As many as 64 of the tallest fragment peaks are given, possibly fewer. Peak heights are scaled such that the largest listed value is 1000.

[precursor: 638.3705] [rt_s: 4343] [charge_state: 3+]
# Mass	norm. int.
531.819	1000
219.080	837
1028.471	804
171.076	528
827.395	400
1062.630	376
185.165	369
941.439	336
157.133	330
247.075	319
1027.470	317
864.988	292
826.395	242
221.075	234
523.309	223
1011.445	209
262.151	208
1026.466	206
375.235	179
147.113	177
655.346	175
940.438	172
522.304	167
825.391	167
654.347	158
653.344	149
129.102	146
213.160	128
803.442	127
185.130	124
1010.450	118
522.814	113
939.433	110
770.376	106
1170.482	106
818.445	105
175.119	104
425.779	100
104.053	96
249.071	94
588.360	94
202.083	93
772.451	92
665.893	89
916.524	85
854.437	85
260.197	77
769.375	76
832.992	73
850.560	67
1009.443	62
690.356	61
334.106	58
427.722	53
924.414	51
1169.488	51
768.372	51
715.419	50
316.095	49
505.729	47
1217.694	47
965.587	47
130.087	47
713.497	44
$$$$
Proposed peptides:
  AIGQNVLTAVKPSQLM(ox)VK (45%)
  ALGQNVLTAVKPSQLM(ox)VK (45%)
The I/L forms fit the peaks equally well.
Peak assignments (best match): 104.053 immonium M, 129.102 y1-H2O, 130.087 y1-NH3, 147.113 y1, 157.133 a2, 185.130 b2, 523.309 y9 2+, 665.893 y12 2+, 772.451 y14 2+, 818.445 y7, 832.992 y16-CH4SO 2+, 864.988 y16 2+, 1217.694 y11
Further peaks fit a co-eluting peptide: DMSNGDMFLSR/2 at m/z 636.77, with 175.119 y1, 247.075 b2, 262.151 y2, 334.106 b3, 375.235 y3, 522.304 y4, 653.344 y5, 768.372 y6, 825.391 y7, 939.433 y8, 1026.466 y9

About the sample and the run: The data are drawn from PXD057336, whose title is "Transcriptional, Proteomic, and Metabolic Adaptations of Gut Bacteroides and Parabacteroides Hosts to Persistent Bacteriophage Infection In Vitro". The protein sample was treated with trypsin for digestion. The fragmentation method was HCD, and the measurements were made on Orbitrap Exploris 480.